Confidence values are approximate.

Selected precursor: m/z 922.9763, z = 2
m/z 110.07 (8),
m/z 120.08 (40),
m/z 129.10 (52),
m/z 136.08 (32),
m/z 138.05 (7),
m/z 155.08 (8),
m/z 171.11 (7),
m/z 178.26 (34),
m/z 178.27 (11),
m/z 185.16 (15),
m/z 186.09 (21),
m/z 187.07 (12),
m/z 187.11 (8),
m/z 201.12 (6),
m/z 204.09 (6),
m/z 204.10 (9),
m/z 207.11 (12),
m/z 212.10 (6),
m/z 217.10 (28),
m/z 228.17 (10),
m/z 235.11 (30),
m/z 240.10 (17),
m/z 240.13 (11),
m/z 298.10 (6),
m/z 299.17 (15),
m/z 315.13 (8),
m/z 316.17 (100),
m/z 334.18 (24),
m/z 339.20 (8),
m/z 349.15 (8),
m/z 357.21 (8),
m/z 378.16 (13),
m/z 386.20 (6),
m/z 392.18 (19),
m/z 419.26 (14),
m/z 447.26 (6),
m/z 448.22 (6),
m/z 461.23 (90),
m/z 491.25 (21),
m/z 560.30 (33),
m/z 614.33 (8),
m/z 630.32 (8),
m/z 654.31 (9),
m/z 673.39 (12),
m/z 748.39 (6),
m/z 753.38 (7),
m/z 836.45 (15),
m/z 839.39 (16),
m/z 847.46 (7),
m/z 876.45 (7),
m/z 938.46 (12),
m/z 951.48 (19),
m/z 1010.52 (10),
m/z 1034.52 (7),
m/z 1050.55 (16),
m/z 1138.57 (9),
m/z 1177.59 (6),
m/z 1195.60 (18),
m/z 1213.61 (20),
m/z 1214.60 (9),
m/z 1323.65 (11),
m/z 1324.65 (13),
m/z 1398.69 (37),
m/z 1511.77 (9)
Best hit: FSVIGQYVDYLVKEQG - high
Formula: C86H129N19O26 | Matched intensity: 72% | From protein: N-acetylneuraminate lyase (NPL, Q9BXD5) | Location: 27-42 | Taxon: Homo sapiens | Observed mass: 1843.938 Da
What each peak is: 204.10 [y2+], 461.23 [y4+], 560.30 [y5+], 673.39 [y6+], 836.45 [y7+], 951.48 [y8+], 1050.55 [y9+], 1213.61 [y10+], 1398.69 [y12+], 1511.77 [y13+], 235.11 [b2+], 334.18 [b3+], 447.26 [b4+], 186.09 [y2-H2O+], 187.07 [y2-NH3+], 315.13 [y3-H2O+], 1195.60 [y10-H2O+], 1323.65 [y11-H2O+], 1324.65 [y11-NH3+], 217.10 [b2-H2O+], 316.17 [b3-H2O+], 614.33 [b6-H2O+], 207.11 [a2+], 419.26 [a4+], 171.11 [IG internal], 187.11 [SV internal], 228.17 [VK internal], 299.17 [IGQ internal], 339.20 [VKE-H2O internal], 349.15 [GQY internal], 357.21 [VKE internal], 378.16 [YVD internal], 386.20 [KEQ internal], 392.18 [DYL internal], 448.22 [GQYV internal], 491.25 [VDYL internal], 120.08 [immonium F], 136.08 [immonium Y]

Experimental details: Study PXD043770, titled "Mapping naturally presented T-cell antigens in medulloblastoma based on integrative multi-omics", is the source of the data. Source organism: Homo sapiens. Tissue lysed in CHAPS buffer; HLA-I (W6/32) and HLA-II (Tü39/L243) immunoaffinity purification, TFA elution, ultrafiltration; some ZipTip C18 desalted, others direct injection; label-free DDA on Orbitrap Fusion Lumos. Was there a digestion step? No, the peptides were measured without protease treatment. Instrument: Orbitrap Fusion Lumos, HCD.